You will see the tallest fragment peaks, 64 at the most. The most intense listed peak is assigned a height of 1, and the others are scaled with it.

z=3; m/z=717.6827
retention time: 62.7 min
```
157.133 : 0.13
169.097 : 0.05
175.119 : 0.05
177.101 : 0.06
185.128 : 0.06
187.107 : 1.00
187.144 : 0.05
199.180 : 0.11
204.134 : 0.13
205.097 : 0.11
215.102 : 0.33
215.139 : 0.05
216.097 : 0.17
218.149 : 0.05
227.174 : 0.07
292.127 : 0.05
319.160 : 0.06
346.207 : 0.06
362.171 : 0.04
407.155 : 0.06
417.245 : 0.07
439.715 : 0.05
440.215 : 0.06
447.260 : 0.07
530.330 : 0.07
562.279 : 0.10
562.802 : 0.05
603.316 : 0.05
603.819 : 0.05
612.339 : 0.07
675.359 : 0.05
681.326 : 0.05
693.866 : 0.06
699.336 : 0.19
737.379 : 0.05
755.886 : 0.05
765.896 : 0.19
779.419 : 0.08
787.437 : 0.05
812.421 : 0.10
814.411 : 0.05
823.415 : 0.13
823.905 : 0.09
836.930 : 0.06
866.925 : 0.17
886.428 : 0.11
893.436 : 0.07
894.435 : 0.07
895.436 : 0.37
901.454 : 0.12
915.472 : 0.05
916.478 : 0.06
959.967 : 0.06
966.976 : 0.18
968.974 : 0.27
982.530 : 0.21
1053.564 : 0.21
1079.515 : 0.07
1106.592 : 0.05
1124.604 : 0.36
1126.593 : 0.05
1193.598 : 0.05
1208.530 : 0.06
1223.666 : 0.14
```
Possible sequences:
1. DVFGSDGSYVAAGLIHDKDGK	confident, 99%
Calculated mass: 2150.0280 Da
Error: -0.8 ppm
Explained intensity: 71%
Bonds covered: 17 of 20
Interpreted peaks: 187.107 is a2, 895.436 is y18^2, 1124.604 is y11, 215.102 is b2, 968.974 is y19^2, 982.530 is y9, 1053.564 is y10, 699.336 is y6, 765.896 is y15^2, 866.925 is y17^2, 1223.666 is y12, 823.415 is y16^2, 204.134 is y2, 205.097 is internal FG, 886.428 is y18-H2O^2, 199.180 is internal LI-CO, 812.421 is y7, 562.279 is y5, 227.174 is internal LI, 447.260 is y4, 612.339 is y12^2, 693.866 is y13^2, 1208.530 is b13-H2O, 407.155 is internal FGSD, 959.967 is y19-H2O^2, 177.101 is internal FG-CO, 319.160 is y3, 737.379 is y14^2, 562.802 is y11^2, 292.127 is internal FGS, 681.326 is y6-H2O, 1106.592 is y11-H2O, 603.819 is y12-NH3^2, 814.411 is y16-H2O^2, 362.171 is b3

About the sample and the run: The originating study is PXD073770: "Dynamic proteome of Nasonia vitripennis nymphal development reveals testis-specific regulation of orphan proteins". This one is from Nasonia vitripennis. The digest was prepared with trypsin. Source instrument: Q Exactive HF.